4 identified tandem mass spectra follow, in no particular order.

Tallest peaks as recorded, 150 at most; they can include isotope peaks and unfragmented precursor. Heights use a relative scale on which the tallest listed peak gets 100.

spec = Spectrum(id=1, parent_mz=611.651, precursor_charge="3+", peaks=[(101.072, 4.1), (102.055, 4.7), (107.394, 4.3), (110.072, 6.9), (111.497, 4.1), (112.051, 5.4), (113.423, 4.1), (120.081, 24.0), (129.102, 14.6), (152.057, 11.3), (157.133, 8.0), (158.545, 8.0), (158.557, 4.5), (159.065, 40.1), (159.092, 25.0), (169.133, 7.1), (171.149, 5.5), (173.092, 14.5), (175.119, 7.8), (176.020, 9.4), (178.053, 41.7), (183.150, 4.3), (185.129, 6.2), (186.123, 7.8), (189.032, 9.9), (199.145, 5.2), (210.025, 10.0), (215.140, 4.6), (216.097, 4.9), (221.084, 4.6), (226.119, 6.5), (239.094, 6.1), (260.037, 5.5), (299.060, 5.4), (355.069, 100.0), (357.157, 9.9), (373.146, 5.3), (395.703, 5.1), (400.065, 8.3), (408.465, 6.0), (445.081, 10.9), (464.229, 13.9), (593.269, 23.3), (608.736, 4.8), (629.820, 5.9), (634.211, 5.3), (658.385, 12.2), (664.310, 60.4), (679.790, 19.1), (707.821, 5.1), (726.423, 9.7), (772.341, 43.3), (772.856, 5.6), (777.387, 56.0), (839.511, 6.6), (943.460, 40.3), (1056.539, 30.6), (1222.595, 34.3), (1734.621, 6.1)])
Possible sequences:
  KVLDVGC[+57.0215]GGGILAESMAR [90%]
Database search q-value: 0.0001; Measured neutral mass: 1831.931 Da; Stretches of unproven order: K1-G10, S15-A17
Peaks accounted for:
102.055,imm E
175.119,y1
464.229,y4
593.269,y5
664.310,y6
777.387,y7
943.460,b10
1056.539,b11

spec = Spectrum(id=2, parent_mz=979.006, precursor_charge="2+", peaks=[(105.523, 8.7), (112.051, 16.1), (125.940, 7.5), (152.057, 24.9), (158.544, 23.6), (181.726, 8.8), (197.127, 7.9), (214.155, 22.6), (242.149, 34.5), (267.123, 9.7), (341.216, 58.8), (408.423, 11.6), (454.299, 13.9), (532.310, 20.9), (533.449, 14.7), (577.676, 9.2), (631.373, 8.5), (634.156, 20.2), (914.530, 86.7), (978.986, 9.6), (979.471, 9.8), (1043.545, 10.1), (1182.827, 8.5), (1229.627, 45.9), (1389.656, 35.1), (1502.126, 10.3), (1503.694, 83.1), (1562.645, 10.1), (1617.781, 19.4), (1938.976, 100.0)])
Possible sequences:
  QIVLNC[+57.0215]GEEPSVVANTVK [90%]
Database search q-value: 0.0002; Measured neutral mass: 1955.997 Da; Stretches of unproven order: Q1-I2, G7-E9, P10-V12, A14-K18
Peaks accounted for:
214.155,a2
242.149,b2
341.216,b3
454.299,b4
532.310,y5
631.373,y6
914.530,y9
1229.627,y12
1389.656,y13
1503.694,y14

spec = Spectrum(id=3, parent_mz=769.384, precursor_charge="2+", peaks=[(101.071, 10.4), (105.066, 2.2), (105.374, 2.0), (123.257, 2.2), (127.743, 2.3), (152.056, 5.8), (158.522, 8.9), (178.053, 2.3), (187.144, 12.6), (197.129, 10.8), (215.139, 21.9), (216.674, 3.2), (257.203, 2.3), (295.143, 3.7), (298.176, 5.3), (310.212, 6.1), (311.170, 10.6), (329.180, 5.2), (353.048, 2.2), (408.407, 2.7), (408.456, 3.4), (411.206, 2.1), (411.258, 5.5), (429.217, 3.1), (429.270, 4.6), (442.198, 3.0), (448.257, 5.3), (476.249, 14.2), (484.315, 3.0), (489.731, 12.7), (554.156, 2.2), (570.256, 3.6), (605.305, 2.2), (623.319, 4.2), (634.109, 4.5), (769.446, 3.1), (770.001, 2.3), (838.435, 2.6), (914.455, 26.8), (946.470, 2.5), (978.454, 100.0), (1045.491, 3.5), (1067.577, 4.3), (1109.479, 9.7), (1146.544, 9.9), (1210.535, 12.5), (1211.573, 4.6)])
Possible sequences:
  LTLTMPETM[+15.9949]SIER [90%]
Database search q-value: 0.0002; Measured neutral mass: 1536.753 Da; Stretches of unproven order: L1-T2, P6-R13
Peaks accounted for:
187.144,a2
197.129,b2-18
215.139,b2
310.212,b3-18
411.258,b4-18
429.270,b4
489.731,y8^2+
914.455,y8-64
978.454,y8
1045.491,y9-64
1146.544,y10-64
1210.535,y10

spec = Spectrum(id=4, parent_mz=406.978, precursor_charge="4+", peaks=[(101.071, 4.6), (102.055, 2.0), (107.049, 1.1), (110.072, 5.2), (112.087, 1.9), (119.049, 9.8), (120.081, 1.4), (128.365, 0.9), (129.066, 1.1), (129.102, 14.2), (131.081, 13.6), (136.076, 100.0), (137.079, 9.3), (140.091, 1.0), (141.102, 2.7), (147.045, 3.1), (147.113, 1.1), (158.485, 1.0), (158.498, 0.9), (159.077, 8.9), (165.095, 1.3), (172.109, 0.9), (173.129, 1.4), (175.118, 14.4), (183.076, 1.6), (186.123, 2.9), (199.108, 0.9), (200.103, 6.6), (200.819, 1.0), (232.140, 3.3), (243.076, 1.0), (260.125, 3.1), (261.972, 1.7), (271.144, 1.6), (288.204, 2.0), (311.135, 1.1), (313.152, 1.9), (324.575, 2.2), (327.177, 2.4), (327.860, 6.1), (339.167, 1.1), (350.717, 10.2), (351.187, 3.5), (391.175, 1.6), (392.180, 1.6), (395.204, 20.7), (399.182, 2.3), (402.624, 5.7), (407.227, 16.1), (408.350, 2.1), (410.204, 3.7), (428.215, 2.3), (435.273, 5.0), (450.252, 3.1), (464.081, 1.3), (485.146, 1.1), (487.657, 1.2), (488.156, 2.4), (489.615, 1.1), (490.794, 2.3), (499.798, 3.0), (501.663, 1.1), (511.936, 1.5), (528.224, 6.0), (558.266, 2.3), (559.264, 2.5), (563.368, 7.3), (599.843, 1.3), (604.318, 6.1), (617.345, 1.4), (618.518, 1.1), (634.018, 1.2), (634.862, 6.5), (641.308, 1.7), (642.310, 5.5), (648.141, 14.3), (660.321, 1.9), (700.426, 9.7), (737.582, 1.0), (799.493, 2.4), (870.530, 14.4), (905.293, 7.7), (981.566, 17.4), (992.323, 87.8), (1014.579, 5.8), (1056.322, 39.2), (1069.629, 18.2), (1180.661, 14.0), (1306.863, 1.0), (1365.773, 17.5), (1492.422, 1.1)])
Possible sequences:
  SATPAQAQAVHKFIR [99%]
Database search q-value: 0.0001; Measured neutral mass: 1623.883 Da; Stretches of unproven order: S1-A2
Peaks accounted for:
101.071,imm Q
110.072,imm H
112.087,imm R-17
120.081,imm F
131.081,a2
159.077,b2
175.118,y1
260.125,b3
288.204,y2
339.167,b4-18
350.717,y5^2+
410.204,b5-18
428.215,b5
435.273,y3
489.615,y13^3+
499.798,y8^2+
563.368,y4
634.862,y11^2+
700.426,y5
799.493,y6
870.530,y7
981.566,y8-17
1069.629,y9
1180.661,y10-17
1365.773,y12

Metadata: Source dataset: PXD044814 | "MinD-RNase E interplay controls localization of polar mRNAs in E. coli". organism=Escherichia coli. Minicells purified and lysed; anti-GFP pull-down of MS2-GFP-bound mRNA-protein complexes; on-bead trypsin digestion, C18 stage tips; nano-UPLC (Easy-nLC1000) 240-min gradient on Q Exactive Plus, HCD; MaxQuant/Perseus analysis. Enzyme: trypsin. These spectra were measured on Q Exactive Plus. Processing: isotope clusters collapsed and converted to charge 1; other peaks left as measured.